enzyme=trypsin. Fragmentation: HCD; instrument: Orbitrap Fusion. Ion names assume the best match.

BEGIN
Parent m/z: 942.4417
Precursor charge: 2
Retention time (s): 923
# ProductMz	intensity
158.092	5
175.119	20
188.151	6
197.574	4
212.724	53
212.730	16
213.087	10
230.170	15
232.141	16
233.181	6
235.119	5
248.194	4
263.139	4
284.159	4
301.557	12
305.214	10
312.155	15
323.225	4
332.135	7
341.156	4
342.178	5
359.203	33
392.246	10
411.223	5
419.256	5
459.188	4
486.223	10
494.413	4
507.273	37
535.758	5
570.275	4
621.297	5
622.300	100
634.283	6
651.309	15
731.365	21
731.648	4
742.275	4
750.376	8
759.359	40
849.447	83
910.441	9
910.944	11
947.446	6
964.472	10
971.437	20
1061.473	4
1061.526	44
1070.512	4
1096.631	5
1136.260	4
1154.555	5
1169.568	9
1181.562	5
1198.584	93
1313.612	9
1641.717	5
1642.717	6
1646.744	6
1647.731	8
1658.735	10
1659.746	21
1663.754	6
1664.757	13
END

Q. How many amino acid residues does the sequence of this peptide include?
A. 13 amino acid residues.

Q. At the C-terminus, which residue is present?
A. That is arginine (R).

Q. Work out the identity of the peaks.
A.
m/z 622.300: b3
m/z 1198.584: y10-CH4SO
m/z 849.447: y7-CH4SO
m/z 1061.526: y9-CH4SO
m/z 759.359: b4
m/z 507.273: b2
m/z 359.203: y3-CH4SO
m/z 731.365: a4
m/z 971.437: b6
m/z 175.119: y1
m/z 651.309: y5-CH4SO
m/z 312.155: internal PDV
m/z 910.944: precursor-CH4SO(2+) 13C
m/z 486.223: b6(2+)
m/z 964.472: y8-CH4SO
m/z 392.246: b1
m/z 305.214: tag ion
m/z 1313.612: y11-CH4SO
m/z 910.441: precursor-CH4SO(2+)
m/z 1169.568: b8
m/z 750.376: y6-CH4SO
m/z 158.092: y1-NH3
m/z 535.758: b7(2+)
m/z 411.223: internal PDVV
m/z 1070.512: b7

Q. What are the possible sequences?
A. [TMTpro]-SDDHPDVVYETM[Oxidation]R
Conf.: 0.99